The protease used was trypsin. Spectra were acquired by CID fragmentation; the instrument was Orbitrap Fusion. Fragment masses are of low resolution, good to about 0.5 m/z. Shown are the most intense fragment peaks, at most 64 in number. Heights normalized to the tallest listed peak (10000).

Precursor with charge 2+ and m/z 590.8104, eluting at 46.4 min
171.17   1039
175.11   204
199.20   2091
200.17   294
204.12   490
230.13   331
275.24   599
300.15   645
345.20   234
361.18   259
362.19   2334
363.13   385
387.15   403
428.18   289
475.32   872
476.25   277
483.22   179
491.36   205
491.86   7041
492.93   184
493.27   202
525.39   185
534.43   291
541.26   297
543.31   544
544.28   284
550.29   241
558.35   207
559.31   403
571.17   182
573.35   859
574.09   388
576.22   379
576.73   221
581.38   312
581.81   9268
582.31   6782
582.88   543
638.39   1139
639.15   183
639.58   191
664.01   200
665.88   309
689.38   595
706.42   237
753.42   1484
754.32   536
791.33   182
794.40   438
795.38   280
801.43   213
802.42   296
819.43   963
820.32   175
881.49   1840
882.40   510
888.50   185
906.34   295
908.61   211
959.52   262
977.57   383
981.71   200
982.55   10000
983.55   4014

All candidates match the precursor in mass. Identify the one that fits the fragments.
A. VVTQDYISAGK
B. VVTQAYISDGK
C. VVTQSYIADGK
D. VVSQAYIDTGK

A, sequence VVTQDYISAGK. Compare the matched b and y ions: 18 for A, 10 for B, 12 for C and 6 for D.

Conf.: 99%
Peaks accounted for: a2+ at 171.17; b2+ at 199.20; y2+ at 204.12; y3+ at 275.24; b3+ at 300.15; y4-NH3+ at 345.20; y4+ at 362.19; y4+ iso1 at 363.13; b4+ at 428.18; y5+ at 475.32; y5+ iso1 at 476.25; y9++ at 491.86; b5+ at 543.31; prec-H2O++ at 581.81; y6+ at 638.39; b6-NH3+ at 689.38; b6+ at 706.42; y7+ at 753.42; y7+ iso1 at 754.32; b7-H2O+ at 801.43; b7-NH3+ at 802.42; b7+ at 819.43; b7+ iso1 at 820.32; y8+ at 881.49; y8+ iso1 at 882.40; b8-H2O+ at 888.50; b8+ at 906.34; b9-H2O+ at 959.52; b9+ at 977.57; y9+ at 982.55; y9+ iso1 at 983.55